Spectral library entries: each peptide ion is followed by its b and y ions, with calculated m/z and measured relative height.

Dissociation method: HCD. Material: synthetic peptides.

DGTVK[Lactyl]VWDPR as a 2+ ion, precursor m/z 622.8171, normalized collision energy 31
173.056 2.0 [b(2)]
175.119 17.1 [y(1)]
272.172 100.0 [y(2)]
274.103 13.0 [b(3)]
336.677 0.7 [y(5)(2+)]
336.682 0.7 [b(6)(2+)]
373.172 3.7 [b(4)]
436.735 0.4 [y(6)(2+)]
486.269 2.4 [y(7)(2+)]
573.278 10.4 [y(4)]
573.288 10.4 [b(5)]
672.346 14.6 [y(5)]
672.356 14.6 [b(6)]
858.436 0.6 [b(7)]
872.462 15.3 [y(6)]
971.531 2.9 [y(7)]
973.463 0.1 [b(8)]
1072.579 0.6 [y(8)]

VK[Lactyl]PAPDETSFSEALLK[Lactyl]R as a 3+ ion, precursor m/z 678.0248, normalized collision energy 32
175.119 100.0 [y(1)]
244.663 0.9 [y(3)(2+)]
283.171 17.1 [b(5)(2+)]
300.192 69.0 [b(2)]
340.684 2.8 [b(6)(2+)]
375.235 52.2 [y(2)]
397.245 0.9 [b(3)]
405.206 37.2 [b(7)(2+)]
455.729 2.5 [b(8)(2+)]
468.282 31.7 [b(4)]
488.319 64.9 [y(3)]
499.245 16.6 [b(9)(2+)]
601.403 45.9 [y(4)]
672.440 58.4 [y(5)]
676.856 9.9 [y(11)(2+)]
716.336 5.9 [b(13)(2+)]
772.878 0.7 [b(14)(2+)]
782.896 8.5 [y(13)(2+)]
801.483 51.8 [y(6)]
809.404 8.9 [b(7)]
866.941 7.0 [y(15)(2+)]
888.515 81.0 [y(7)]
910.452 10.4 [b(8)]
997.484 14.4 [b(9)]
1035.583 8.6 [y(8)]
1122.615 26.1 [y(9)]
1144.552 4.6 [b(10)]
1223.663 11.3 [y(10)]
1352.706 1.0 [y(11)]
1467.733 2.0 [y(12)]

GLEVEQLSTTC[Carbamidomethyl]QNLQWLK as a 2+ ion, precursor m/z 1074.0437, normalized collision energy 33
147.113 100.0 [y(1)]
171.113 66.7 [b(2)]
260.197 37.3 [y(2)]
300.155 84.4 [b(3)]
399.224 57.8 [b(4)]
446.276 43.6 [y(3)]
574.335 33.3 [y(4)]
801.462 21.5 [y(6)]
1089.551 22.2 [y(8)]
1190.599 37.9 [y(9)]
1291.646 33.7 [y(10)]
1378.678 62.8 [y(11)]
1491.762 45.6 [y(12)]

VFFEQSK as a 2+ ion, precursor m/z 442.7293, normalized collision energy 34
147.113 26.8 [y(1)]
234.145 32.5 [y(2)]
246.127 2.1 [y(4)(2+)]
247.144 15.3 [b(2)]
362.203 25.0 [y(3)]
491.246 31.6 [y(4)]
638.314 100.0 [y(5)]
738.346 5.2 [b(6)]
785.383 42.8 [y(6)]